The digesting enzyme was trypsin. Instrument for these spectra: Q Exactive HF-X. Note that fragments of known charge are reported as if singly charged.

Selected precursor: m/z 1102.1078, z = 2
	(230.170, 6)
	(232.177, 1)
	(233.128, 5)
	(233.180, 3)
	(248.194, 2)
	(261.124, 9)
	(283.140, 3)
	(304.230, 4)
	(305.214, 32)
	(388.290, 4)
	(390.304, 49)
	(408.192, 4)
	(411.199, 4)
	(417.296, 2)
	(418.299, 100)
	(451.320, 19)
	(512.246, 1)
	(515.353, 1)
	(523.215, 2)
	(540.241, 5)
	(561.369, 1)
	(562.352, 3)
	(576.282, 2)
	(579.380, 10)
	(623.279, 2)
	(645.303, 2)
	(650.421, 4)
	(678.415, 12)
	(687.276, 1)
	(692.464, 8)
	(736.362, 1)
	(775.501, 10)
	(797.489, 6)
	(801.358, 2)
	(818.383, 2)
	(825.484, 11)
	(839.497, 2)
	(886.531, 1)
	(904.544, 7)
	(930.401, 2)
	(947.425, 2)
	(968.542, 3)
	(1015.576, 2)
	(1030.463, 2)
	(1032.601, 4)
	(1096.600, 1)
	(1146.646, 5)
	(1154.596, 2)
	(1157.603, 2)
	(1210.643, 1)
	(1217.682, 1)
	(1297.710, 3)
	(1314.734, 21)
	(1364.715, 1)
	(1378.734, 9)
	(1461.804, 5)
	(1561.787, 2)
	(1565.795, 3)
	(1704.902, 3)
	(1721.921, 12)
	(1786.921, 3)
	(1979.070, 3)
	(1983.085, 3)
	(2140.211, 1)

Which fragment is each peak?
* 451.320 = y1 +K(tmtpro)
* 579.380 = y2 +Q
* 692.464 = y3 +L
* 839.497 = y4 +M(ox)
* 968.542 = y5 +E
* 1096.600 = y6 +Q
* 1210.643 = y7 +N
* 1378.734 = y9 +PA
* 418.299 = b1 +(tmtpro)-I
* 515.353 = b2 +P
* 678.415 = b3 +Y
* 825.484 = b4 +F
* 1364.715 = b9
* 561.369 = y2-H2O
* 562.352 = y2-NH3
* 775.501 = y4-CH4SO
* 904.544 = y5-CH4SO
* 1032.601 = y6-CH4SO
* 1146.646 = y7-CH4SO
* 1217.682 = y8-CH4SO
* 1314.734 = y9-CH4SO
* 1461.804 = y10-CH4SO
* 1721.921 = y12-CH4SO
* 390.304 = a1
* 650.421 = a3
* 797.489 = a4
* 233.128 = int PY-CO
* 261.124 = int PY
* 283.140 = int PAN
* 408.192 = int PYF
* 411.199 = int PANQ
* 540.241 = int PANQE
* 576.282 = int PYFPA
* 687.276 = int PANQEM(ox)
* 305.214 = whole tag

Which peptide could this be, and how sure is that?
* (tmtpro)-IPYFPANQEM(ox)LQK(tmtpro) (near certain)

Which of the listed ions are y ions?
y1, y2, y3, y4, y5, y6, y7 and y9.

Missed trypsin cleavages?
No missed sites.

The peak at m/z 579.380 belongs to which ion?
Ion y2 is the peak at m/z 579.380: the last 2 residues (QK), charge 1+.

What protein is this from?
Adenylosuccinate synthetase isozyme 1 (ADSS1, Q8N142), residues 386 to 398.